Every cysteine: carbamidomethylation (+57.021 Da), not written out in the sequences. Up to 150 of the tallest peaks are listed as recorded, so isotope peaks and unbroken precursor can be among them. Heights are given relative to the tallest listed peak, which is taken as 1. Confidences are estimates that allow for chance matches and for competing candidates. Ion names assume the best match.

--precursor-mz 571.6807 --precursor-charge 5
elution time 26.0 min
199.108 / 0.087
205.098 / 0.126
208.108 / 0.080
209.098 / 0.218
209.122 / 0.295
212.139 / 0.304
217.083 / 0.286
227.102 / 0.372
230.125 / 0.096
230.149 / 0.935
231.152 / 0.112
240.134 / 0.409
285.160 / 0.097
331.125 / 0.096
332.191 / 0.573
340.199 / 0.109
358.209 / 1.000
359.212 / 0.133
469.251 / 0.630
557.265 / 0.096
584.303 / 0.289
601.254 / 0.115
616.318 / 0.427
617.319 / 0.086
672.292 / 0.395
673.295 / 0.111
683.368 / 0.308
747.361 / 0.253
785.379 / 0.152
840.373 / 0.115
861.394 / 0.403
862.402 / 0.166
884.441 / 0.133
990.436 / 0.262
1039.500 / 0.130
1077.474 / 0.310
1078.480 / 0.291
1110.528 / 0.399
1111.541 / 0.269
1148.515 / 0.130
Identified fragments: int. PE-CO (199.108), b(2)-H2O (212.139), int. SE (217.083), int. PE (227.102), b(2) (230.149), b(2) M+1 (231.152), int. APA (240.134), int. SEN (331.125), y(3) (332.191), b(3)-H2O (340.199), b(3) (358.209), b(3) M+1 (359.212), y(4) (469.251), b(5) (584.303), y(5) (616.318), y(5) M+1 (617.319), b(6) (683.368), y(6) (747.361), y(7) (861.394), y(7) M+1 (862.402), y(8) (990.436), y(9) (1077.474), y(9) M+1 (1078.480), y(10) (1148.515)
Possible sequences:
- TKQPEVIDAREEAPAAASENMFHGQK, 0.90
Mods: none | Calculated monoisotopic mass: 2853.3716 Da | Precursor error: -1.6 ppm | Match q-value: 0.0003 | Precursor neutral mass: 2853.367 Da

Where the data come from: Experimental condition: organism: Hemiscolopendra marginata; material: whole venom; extract: tryptic digest with spiked E. coli protein standards. Enzyme used for proteolysis: trypsin. Acquired on Q Exactive HF.